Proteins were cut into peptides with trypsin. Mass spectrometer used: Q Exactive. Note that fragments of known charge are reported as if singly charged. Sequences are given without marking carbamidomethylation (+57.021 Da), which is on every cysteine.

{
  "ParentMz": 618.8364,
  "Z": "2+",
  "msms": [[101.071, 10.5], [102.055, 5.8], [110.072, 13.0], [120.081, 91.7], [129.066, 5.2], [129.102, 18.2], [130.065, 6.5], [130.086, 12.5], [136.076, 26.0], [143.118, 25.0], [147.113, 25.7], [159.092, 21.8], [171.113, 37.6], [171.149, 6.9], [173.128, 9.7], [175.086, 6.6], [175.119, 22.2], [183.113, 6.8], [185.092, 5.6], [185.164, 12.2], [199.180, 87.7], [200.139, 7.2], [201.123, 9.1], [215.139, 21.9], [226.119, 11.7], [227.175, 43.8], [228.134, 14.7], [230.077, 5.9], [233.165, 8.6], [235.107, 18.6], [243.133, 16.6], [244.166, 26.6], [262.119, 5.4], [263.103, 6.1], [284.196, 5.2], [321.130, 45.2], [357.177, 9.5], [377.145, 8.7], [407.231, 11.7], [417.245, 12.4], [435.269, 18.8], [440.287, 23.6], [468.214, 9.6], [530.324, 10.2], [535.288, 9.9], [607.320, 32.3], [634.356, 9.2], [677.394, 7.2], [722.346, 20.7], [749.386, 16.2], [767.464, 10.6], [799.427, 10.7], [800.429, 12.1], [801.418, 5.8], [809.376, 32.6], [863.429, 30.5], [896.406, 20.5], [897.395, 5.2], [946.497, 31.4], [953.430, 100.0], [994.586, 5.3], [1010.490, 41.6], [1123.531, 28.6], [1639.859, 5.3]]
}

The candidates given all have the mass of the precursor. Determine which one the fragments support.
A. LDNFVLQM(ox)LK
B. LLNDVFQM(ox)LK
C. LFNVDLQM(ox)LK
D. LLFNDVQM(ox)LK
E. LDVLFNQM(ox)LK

Result: D, LLFNDVQM(ox)LK. Totals of matched b and y ions: 3 for A, 5 for B, 3 for C, 8 for D and 3 for E.

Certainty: near certain
Peaks accounted for:
Imm-F 120.081
a2 199.180
b2 227.175
y8 1010.490
y8-CH4SO 946.497
y7 863.429
y1 147.113
y1-H2O 129.102
y6 749.386
y1-NH3 130.086
y3 407.231
y7-CH4SO 799.427
Imm-Q 101.071
y4 535.288
y5 634.356
int(FND) 377.145